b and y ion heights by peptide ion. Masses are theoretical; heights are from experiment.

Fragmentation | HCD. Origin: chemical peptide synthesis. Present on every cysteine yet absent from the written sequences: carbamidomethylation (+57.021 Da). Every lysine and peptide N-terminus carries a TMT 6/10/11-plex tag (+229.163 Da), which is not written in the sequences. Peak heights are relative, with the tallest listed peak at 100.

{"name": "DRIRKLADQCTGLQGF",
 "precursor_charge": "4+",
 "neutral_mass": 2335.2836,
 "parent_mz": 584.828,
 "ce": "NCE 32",
 "peaks": [[166.086, 60, "y1"], [223.108, 44, "y2"], [345.197, 11, "b1"], [351.166, 5, "y3"], [476.301, 40, "b8 3+"], [572.331, 2, "b10 3+"], [606.014, 4, "b11 3+"], [625.021, 100, "b12 3+"], [662.715, 84, "b13 3+"], [705.402, 69, "b14 3+"], [713.948, 15, "b8 2+"], [724.409, 38, "b15 3+"], [937.028, 13, "b12 2+"], [993.570, 8, "b13 2+"]]}

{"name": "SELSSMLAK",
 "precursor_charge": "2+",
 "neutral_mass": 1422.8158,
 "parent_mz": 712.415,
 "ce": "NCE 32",
 "peaks": [[317.202, 38, "b1"], [376.276, 83, "y1"], [446.245, 100, "b2"], [447.313, 74, "y2"], [559.329, 59, "b3"], [560.397, 46, "y3"], [646.361, 43, "b4"], [691.437, 34, "y4"], [733.393, 50, "b5"], [778.469, 46, "y5"], [864.433, 65, "b6"], [865.501, 77, "y6"], [977.518, 66, "b7"], [978.586, 53, "y7"], [1048.555, 52, "b8"], [1107.628, 24, "y8"]]}

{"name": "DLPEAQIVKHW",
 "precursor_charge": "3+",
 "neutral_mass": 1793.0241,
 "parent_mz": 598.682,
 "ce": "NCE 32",
 "peaks": [[205.097, 3, "y1"], [342.156, 33, "y2"], [345.197, 8, "b1"], [350.211, 8, "y3 2+"], [399.745, 9, "y4 2+"], [456.287, 8, "y5 2+"], [458.281, 26, "b2"], [520.316, 2, "y6 2+"], [555.334, 2, "b3"], [555.835, 8, "y7 2+"], [668.882, 8, "y9 2+"], [684.377, 61, "b4"], [699.414, 42, "y3"], [725.424, 4, "y10 2+"], [726.945, 100, "b9 2+"], [755.414, 36, "b5"], [795.474, 7, "b10 2+"], [798.482, 40, "y4"], [883.472, 58, "b6"], [911.566, 15, "y5"], [996.556, 14, "b7"], [1039.625, 3, "y6"], [1095.625, 6, "b8"], [1110.662, 1, "y7"]]}

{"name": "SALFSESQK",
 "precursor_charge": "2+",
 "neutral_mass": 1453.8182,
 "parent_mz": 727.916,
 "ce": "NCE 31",
 "peaks": [[317.202, 45, "b1"], [376.276, 49, "y1"], [388.239, 67, "b2"], [501.323, 100, "b3"], [504.334, 23, "y2"], [591.366, 78, "y3"], [648.392, 68, "b4"], [720.409, 37, "y4"], [735.424, 27, "b5"], [807.441, 86, "y5"], [864.466, 51, "b6"], [951.498, 17, "b7"], [954.509, 85, "y6"], [1067.593, 41, "y7"], [1079.557, 19, "b8"], [1138.631, 34, "y8"]]}

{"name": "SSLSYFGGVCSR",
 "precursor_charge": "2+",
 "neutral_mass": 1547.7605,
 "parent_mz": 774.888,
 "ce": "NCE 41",
 "peaks": [[175.119, 91, "y1"], [262.151, 19, "y2"], [317.202, 88, "b1"], [404.234, 100, "b2"], [422.182, 10, "y3"], [517.318, 47, "b3"], [521.250, 5, "y4"], [604.350, 80, "b4"], [635.293, 23, "y6"], [767.414, 68, "b5"], [782.361, 25, "y7"], [914.482, 19, "b6"], [945.425, 19, "y8"], [971.504, 18, "b7"], [1028.525, 60, "b8"], [1032.457, 33, "y9"], [1145.541, 15, "y10"], [1232.573, 18, "y11"]]}

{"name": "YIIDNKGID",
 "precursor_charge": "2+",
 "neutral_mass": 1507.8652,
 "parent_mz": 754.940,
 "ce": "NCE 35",
 "peaks": [[134.045, 2, "y1"], [393.234, 100, "b1"], [506.318, 64, "b2"], [603.368, 22, "b6 2+"], [619.402, 26, "b3"], [631.879, 48, "b7 2+"], [661.408, 18, "y4"], [688.421, 33, "b8 2+"], [734.429, 86, "b4"], [775.451, 73, "y5"], [848.472, 10, "b5"], [890.478, 30, "y6"], [1003.562, 32, "y7"], [1116.646, 17, "y8"]]}

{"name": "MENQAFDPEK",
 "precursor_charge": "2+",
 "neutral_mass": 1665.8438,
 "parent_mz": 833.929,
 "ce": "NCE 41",
 "peaks": [[361.211, 32, "b1"], [376.276, 52, "y1"], [490.253, 35, "b2"], [505.318, 10, "y2"], [602.371, 100, "y3"], [604.296, 27, "b3"], [717.398, 5, "y4"], [732.355, 34, "b4"], [803.392, 19, "b5"], [864.466, 2, "y5"], [935.504, 2, "y6"], [950.460, 6, "b6"], [1065.487, 20, "b7"]]}

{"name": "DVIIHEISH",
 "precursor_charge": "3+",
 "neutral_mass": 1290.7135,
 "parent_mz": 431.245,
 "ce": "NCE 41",
 "peaks": [[156.077, 47, "y1"], [243.109, 24, "y2"], [311.651, 4, "y5 2+"], [345.197, 87, "b1"], [356.193, 5, "y3"], [404.250, 3, "b5 2+"], [444.266, 100, "b2"], [468.771, 1, "b6 2+"], [485.235, 4, "y4"], [557.350, 58, "b3"], [622.294, 2, "y5"], [670.434, 23, "b4"]]}

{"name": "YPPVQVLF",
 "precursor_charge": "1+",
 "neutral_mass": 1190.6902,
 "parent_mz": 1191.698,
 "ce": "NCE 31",
 "peaks": [[393.234, 33, "b1"], [490.286, 9, "b2"], [686.407, 13, "b4"], [702.419, 2, "y6"], [799.471, 100, "y7"], [814.466, 25, "b5"], [913.534, 17, "b6"], [1026.619, 10, "b7"]]}

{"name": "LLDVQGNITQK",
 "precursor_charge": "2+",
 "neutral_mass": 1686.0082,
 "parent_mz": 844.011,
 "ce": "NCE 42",
 "peaks": [[343.254, 63, "b1"], [376.276, 35, "y1"], [456.338, 22, "b2"], [504.334, 17, "y2"], [571.365, 100, "b3"], [605.382, 21, "y3"], [670.434, 14, "b4"], [718.466, 6, "y4"], [798.492, 10, "b5"], [832.509, 3, "y5"], [855.514, 6, "b6"], [889.530, 8, "y6"], [969.557, 12, "b7"], [1017.589, 3, "y7"], [1082.641, 3, "b8"], [1116.657, 3, "y8"], [1183.688, 1, "b9"], [1231.684, 2, "y9"], [1344.768, 1, "y10"]]}